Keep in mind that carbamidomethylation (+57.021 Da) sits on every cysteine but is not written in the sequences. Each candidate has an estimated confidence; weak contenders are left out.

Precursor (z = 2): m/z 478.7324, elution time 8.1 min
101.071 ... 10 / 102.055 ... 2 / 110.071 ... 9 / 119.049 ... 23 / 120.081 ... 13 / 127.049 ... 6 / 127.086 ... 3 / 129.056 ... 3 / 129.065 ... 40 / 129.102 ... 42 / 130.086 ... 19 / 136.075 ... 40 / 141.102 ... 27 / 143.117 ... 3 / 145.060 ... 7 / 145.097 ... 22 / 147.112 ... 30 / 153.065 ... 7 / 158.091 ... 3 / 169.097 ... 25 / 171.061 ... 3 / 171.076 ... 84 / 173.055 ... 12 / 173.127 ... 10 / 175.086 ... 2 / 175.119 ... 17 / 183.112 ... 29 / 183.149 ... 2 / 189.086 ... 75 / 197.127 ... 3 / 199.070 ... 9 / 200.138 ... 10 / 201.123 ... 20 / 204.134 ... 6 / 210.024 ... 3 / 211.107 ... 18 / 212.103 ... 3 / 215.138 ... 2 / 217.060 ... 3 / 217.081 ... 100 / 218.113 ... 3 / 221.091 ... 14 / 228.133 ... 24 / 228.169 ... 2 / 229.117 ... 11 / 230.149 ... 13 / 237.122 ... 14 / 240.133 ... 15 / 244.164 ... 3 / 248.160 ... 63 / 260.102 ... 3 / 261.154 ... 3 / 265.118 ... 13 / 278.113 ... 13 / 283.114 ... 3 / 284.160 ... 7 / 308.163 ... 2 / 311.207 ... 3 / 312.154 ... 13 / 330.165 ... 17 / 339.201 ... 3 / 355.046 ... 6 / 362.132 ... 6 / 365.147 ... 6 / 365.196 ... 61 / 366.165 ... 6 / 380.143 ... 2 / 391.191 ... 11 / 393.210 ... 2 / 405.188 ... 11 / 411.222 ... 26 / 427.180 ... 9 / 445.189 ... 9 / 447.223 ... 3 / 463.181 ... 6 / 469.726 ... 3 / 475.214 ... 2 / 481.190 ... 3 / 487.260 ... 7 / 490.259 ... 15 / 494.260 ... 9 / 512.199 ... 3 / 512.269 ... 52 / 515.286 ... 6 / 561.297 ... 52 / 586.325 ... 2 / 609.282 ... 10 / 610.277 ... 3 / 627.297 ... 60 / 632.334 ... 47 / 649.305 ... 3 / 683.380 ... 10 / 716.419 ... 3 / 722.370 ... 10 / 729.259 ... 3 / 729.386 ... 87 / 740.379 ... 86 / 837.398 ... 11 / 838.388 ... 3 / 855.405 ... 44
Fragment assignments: 147.11: y1+; 248.16: y2+; 411.22: y3+; 512.27: y4+; 627.30: y5+; 740.38: y6+; 855.41: y7+; 217.08: b2+; 330.17: b3+; 445.19: b4+; 129.10: y1-H2O+; 130.09: y1-NH3+; 230.15: y2-H2O+; 393.21: y3-H2O+; 494.26: y4-H2O+; 609.28: y5-H2O+; 722.37: y6-H2O+; 837.40: y7-H2O+; 199.07: b2-H2O+; 312.15: b3-H2O+; 427.18: b4-H2O+; 189.09: a2+; 469.73: precursor-H2O++; 201.12: DL-CO internal; 229.12: DL internal; 237.12: TY-CO internal; 265.12: TY internal; 362.13: DTY-H2O internal; 366.17: TYT internal; 380.14: DTY internal; 481.19: DTYT internal; 136.08: immonium Y
First choice: TDLDTYTK
ID confidence: 0.99
Modifications: none | Chemical formula: C41H65N9O17 | Explained intensity: 49% | Backbone bonds with an ion: 7 of 7 | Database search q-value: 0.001 | From protein: Uncharacterized protein (DDB_G0271290, Q55BE0) | Position in protein: 128-135 | Taxon: Dictyostelium discoideum | Measured neutral mass: 955.450 Da

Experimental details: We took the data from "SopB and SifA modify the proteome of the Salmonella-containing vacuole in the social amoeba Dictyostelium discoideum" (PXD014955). Species listed for the study: Dictyostelium discoideum and Salmonella enterica subsp. enterica serovar Typhimurium str. 14028S. Recorded for this sample: fraction: gel slice 7. Protease used: trypsin. Data were collected with HCD fragmentation on Q Exactive.